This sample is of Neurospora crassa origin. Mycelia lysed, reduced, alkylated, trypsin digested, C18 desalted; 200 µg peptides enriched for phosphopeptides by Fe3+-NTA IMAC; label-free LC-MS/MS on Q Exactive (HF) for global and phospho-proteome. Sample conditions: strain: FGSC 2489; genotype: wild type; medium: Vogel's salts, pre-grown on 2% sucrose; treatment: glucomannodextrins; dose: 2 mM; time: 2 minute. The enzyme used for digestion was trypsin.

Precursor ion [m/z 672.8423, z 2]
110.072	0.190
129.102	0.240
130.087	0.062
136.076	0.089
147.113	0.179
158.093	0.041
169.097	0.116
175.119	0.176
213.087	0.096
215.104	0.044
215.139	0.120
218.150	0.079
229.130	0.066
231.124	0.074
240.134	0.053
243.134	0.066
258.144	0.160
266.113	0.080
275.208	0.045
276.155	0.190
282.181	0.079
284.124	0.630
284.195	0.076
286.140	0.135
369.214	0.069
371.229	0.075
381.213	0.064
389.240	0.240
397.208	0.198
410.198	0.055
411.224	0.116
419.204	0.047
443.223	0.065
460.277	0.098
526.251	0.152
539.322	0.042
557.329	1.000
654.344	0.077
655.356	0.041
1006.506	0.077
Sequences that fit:
  ELYHNAHVYAK (confidence 0.90)
Modifications: none
Elemental formula: C62H89N17O17
Calculated monoisotopic mass: 1343.6622 Da
Precursor mass error: +5.8 ppm
Explained intensity: 20%
Cleavages seen: 4 of 10
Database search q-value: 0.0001
Protein's organism: Neurospora crassa
Measured neutral mass: 1343.670 Da
Residues the ladder does not order: E1-L2, Y3-V8
Peak labels:
mz,ion
147.113,y1
218.150,y2
381.213,y3
243.134,b2
129.102,y1-H2O
130.087,y1-NH3
215.139,a2
110.072,imm(H)
136.076,imm(Y)